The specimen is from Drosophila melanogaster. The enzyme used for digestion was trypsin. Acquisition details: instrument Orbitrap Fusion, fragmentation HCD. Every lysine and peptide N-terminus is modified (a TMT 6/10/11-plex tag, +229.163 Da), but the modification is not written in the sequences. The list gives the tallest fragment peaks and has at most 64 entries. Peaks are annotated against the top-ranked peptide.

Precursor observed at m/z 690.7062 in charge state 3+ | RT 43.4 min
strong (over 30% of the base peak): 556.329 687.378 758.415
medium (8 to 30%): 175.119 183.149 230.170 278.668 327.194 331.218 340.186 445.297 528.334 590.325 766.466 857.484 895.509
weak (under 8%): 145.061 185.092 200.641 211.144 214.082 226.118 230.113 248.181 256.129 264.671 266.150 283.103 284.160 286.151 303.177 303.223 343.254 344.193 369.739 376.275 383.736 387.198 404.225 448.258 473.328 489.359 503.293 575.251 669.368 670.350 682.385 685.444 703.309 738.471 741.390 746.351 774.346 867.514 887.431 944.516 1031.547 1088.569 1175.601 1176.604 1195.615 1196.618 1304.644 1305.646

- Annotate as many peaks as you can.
  m/z 175.119: y1 +R
m/z 303.177: y2 +Q
m/z 404.225: y3 +T
m/z 503.293: y4 +V
m/z 590.325: y5 +S
m/z 687.378: y6 +P
m/z 344.193: y6++
m/z 758.415: y7 +A
m/z 857.484: y8 +V
m/z 944.516: y9 +S
m/z 1031.547: y10 +S
m/z 1088.569: y11 +G
m/z 1175.601: y12 +S
m/z 1304.644: y13 +E
m/z 331.218: b1 +T
m/z 556.329: b3 +PQ
m/z 766.466: b5 +PL
m/z 895.509: b6 +E
m/z 286.151: y2-NH3
m/z 387.198: y3-NH3
m/z 669.368: y6-H2O
m/z 670.350: y6-NH3
m/z 741.390: y7-NH3
m/z 1195.615: b10-H2O
m/z 303.223: a1
m/z 528.334: a3
m/z 738.471: a5
m/z 867.514: a6
m/z 145.061: int(SG)
m/z 183.149: int(PL-CO)
m/z 185.092: int(PS)
m/z 211.144: int(PL)
m/z 226.118: int(PQ)
m/z 230.113: int(TQ)
m/z 256.129: int(APS)
m/z 266.150: int(PSV-H2O)
m/z 284.160: int(PSV)
m/z 340.186: int(PLE)
m/z 230.170: intact tag
m/z 1176.604: y12 M+1
m/z 1196.618: b10-H2O M+1
m/z 1305.646: y13 M+1

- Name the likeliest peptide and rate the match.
  TPQPLESGSSVAPSVTQR
Reliability: 0.99
Alternatives: nothing close

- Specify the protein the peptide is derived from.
  Piezo-type mechanosensitive ion channel component (Piezo, M9MSG8), residues 360 to 377.

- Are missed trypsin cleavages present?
  Zero.

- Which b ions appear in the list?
  b1, b3, b5 and b6.

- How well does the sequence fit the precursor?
  The calculated m/z is 690.7058, so the error is +0.6 ppm.